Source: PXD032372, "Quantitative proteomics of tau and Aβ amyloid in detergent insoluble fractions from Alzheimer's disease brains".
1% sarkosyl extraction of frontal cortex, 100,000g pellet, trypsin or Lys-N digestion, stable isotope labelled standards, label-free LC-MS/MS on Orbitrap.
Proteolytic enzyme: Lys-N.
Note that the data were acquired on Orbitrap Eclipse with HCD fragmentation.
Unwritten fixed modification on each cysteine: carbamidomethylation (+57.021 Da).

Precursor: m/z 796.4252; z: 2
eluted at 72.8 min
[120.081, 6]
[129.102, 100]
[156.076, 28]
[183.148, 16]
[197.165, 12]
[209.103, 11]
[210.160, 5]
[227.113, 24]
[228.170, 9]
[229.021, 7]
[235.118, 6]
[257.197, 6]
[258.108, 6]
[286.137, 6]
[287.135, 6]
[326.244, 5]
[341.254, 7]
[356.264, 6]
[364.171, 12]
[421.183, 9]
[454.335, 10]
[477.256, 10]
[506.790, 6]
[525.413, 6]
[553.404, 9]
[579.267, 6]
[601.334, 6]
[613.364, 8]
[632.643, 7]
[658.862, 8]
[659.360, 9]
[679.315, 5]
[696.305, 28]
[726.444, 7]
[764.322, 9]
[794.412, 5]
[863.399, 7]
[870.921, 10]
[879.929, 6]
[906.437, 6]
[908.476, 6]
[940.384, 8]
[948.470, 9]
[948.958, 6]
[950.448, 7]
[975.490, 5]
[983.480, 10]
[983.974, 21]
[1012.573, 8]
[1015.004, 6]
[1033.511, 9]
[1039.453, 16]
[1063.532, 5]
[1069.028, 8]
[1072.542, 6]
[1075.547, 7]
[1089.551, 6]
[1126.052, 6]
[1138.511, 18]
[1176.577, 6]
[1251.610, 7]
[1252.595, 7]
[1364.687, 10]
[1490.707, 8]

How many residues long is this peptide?
A total of 14 residues.

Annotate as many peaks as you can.
696.31: y6
1138.51: y10
1039.45: y9
454.34: b4
1364.69: y12
421.18: internal PHAD
228.17: b2
659.36: b12(2+) M+1
553.40: b5
940.38: y8
658.86: b12(2+)
1251.61: y11
341.25: b3
525.41: a5
326.24: internal VLL
210.16: b2-H2O

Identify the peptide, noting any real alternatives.
KVLLVVDEPHADWA (confidence 0.99)

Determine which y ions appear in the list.
y6, y8, y9, y10, y11 and y12.

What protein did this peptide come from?
Synapsin-2 (SYN2, Q92777), residues 114 to 127.